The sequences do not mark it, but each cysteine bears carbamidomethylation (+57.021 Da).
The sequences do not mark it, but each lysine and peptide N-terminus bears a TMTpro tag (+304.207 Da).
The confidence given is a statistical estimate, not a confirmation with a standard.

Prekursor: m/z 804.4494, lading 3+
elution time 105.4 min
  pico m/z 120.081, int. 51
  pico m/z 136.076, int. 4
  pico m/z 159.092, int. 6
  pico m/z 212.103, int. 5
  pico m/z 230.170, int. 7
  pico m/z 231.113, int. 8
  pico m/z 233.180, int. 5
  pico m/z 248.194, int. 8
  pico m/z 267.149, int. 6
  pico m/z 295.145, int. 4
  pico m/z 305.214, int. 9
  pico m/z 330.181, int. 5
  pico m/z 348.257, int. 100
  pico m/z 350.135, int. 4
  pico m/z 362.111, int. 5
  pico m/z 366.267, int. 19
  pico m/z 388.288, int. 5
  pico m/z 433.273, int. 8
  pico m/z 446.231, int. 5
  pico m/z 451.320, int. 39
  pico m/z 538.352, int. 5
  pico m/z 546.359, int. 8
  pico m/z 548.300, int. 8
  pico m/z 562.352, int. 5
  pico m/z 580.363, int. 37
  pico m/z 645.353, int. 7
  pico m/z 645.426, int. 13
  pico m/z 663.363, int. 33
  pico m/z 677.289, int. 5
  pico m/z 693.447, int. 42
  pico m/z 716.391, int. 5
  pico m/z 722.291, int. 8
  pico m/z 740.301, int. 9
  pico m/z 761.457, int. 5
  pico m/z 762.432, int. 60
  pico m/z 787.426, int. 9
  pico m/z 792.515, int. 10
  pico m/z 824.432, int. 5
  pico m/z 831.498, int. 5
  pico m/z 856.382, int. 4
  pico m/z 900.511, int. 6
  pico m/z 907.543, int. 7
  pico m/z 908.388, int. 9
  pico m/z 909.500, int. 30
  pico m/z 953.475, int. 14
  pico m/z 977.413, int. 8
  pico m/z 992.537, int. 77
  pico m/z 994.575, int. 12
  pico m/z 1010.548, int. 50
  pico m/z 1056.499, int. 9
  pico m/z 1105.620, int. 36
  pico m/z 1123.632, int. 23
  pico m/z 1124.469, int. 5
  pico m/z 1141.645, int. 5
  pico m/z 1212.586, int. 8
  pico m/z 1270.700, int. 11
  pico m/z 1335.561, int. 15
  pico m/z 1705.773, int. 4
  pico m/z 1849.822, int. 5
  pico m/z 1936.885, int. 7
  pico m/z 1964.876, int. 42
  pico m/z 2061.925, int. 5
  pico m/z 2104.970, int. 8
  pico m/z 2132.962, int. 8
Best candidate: QTEVFTLFFSDVLEK
Probability: 99%
Elemental formula: C101[13C]14H177N19[15N]4O32; Precursor error: -0.7 ppm; Explained intensity: 57%; Source protein: Rho GTPase-activating protein 5 (Arhgap5, A6HBI5); Neutral mass: 2410.326 Da; Order not shown by the fragments: T2-E3
Labelled peaks: 120.08 = imm. F; 267.15 = internal FF-CO; 295.15 = internal FF; 305.21 = tag ion; 350.14 = internal FSD; 433.27 = b1; 451.32 = y1; 562.35 = y2-H2O; 580.36 = y2; 645.35 = b3-H2O; 663.36 = b3; 693.45 = y3; 762.43 = b4; 792.52 = y4; 907.54 = y5; 909.50 = b5; 992.54 = b6-H2O; 994.58 = y6; 1010.55 = b6; 1105.62 = b7-H2O; 1123.63 = b7; 1141.65 = y7; 1270.70 = b8

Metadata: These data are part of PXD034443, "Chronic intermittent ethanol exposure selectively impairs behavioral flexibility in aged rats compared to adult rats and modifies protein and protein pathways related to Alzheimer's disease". Sample: Rattus norvegicus. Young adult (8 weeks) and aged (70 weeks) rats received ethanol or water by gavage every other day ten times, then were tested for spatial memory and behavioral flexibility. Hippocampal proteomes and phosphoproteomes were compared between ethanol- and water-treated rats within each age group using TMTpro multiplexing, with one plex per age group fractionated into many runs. Conditions of this sample: material: hippocampus; time: aged (70 weeks old at start); tmt mix: ethanol gavage and water gavage rats; fraction: 12. The protease here was trypsin. Spectra from Q Exactive HF.